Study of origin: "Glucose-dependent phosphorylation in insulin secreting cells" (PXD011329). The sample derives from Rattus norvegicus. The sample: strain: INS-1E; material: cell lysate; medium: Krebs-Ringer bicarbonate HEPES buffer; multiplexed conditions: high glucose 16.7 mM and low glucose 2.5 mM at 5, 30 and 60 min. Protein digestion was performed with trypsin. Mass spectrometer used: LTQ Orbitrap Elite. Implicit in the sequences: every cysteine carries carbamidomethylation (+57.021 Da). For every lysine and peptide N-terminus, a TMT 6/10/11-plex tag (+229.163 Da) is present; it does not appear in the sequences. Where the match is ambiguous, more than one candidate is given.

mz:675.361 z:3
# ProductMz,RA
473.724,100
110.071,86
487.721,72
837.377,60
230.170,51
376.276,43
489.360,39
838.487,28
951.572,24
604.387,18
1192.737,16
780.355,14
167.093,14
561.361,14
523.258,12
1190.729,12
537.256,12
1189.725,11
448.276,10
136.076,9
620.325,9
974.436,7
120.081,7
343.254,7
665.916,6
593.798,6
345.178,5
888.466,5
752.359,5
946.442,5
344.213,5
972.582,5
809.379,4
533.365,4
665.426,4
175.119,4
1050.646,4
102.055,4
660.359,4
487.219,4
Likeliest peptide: FNECGHVLYADIK 99%
Modifications: only the fixed ones; Intensity explained: 68%; Cleavages seen: 9 of 12; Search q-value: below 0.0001; Residues the ladder does not order: F1-E3, Y9-A10
Fragment ions: 102.055 -> immonium E, 110.071 -> immonium H, 120.081 -> immonium F, 136.076 -> immonium Y, 230.170 -> cleaved tag, 376.276 -> y1, 487.721 -> b6^2, 489.360 -> y2, 537.256 -> b7^2, 593.798 -> b8^2, 604.387 -> y3, 620.325 -> b3, 752.359 -> a4, 780.355 -> b4, 809.379 -> a5, 837.377 -> b5, 838.487 -> y5, 946.442 -> a6, 951.572 -> y6, 974.436 -> b6, 1050.646 -> y7